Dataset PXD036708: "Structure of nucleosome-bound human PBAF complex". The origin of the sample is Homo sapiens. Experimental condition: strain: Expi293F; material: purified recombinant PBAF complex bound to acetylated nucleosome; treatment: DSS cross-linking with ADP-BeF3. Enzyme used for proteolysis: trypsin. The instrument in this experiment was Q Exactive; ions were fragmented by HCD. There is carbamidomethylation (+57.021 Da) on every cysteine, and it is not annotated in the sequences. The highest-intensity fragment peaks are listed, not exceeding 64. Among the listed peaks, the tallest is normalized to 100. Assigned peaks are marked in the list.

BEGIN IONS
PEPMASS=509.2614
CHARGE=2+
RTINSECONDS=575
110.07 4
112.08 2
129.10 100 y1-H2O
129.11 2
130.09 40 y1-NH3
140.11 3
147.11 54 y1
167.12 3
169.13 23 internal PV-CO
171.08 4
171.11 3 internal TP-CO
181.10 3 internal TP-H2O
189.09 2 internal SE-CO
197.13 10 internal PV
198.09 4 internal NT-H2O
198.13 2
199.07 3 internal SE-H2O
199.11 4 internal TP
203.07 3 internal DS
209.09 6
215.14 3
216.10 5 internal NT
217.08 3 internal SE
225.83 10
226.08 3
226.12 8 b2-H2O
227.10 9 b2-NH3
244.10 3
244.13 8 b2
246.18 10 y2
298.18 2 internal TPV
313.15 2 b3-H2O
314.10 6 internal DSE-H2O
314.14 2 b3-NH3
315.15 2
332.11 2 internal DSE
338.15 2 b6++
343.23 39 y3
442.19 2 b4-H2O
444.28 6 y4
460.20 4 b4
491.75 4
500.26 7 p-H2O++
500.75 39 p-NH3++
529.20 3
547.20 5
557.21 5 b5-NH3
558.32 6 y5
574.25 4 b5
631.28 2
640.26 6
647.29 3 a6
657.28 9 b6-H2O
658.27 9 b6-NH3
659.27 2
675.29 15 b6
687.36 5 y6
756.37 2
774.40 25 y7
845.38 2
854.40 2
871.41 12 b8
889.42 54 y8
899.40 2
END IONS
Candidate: KDSENTPVK
Confidence in the match: 99%
Modified residues: none
Formula: C42H72N12O17
Share of listed intensity explained: 88%
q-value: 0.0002
From protein: SWI/SNF complex subunit SMARCC1 (SMARCC1, Q92922)
Taxon: Homo sapiens
Measured neutral mass: 1016.508 Da